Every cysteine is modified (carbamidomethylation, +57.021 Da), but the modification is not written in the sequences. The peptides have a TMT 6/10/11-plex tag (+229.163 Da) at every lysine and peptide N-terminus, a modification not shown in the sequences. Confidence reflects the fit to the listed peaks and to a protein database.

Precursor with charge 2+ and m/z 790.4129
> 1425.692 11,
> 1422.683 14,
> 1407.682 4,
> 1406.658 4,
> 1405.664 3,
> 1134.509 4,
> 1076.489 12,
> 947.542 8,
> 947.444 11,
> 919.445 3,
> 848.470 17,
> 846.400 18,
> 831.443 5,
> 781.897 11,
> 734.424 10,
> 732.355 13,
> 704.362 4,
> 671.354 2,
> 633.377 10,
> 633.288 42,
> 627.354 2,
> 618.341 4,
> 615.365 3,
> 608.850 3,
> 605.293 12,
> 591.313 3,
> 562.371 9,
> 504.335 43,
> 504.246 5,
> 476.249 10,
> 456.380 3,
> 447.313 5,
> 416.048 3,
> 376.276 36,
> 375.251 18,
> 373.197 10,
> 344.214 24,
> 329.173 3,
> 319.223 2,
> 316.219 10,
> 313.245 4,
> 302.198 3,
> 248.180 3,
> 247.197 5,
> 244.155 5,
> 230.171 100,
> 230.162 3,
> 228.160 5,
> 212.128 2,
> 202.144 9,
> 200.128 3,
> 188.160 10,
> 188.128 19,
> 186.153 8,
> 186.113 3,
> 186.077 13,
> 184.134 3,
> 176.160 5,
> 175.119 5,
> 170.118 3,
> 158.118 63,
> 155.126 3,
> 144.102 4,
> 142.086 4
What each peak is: 230.17 is whole tag | 316.22 is a1 | 344.21 is b1 | 376.28 is y1 | 447.31 is y2 | 476.25 is a2 | 504.25 is b2 | 504.34 is y3 | 605.29 is a3 | 615.37 is y4-H2O | 633.29 is b3 | 633.38 is y4 | 704.36 is a4 | 732.36 is b4 | 734.42 is y5 | 781.90 is parent-NH3(2+) | 831.44 is y6-NH3 | 846.40 is b5 | 848.47 is y6 | 919.45 is a6 | 947.44 is b6 | 947.54 is y7 | 1076.49 is b7
What it could be:
* NCEVNTEGAK - very strong
Modified residues: only the fixed ones; Elemental formula: C59[13C]8H112N16[15N]2O23S; Monoisotopic mass: 1578.8078 Da; Bonds covered: 9 of 9; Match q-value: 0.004; Protein: Titin (Ttn, A2ASS6); Measured neutral mass: 1578.811 Da; Residues whose order the peaks leave open: none

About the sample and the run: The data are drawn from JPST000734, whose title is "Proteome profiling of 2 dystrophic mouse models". Taxonomy: Mus musculus. Sample details: strain: C57BL/6 background; material: tibialis anterior muscle; health: mixed: healthy and Duchenne muscular dystrophy models; time: 16 weeks of age; multiplexed genotypes: wild type, mdx, mdx52 (3 mice each); fraction: IEF fraction 50. Digested with trypsin. Which instrument and fragmentation? Q Exactive and HCD.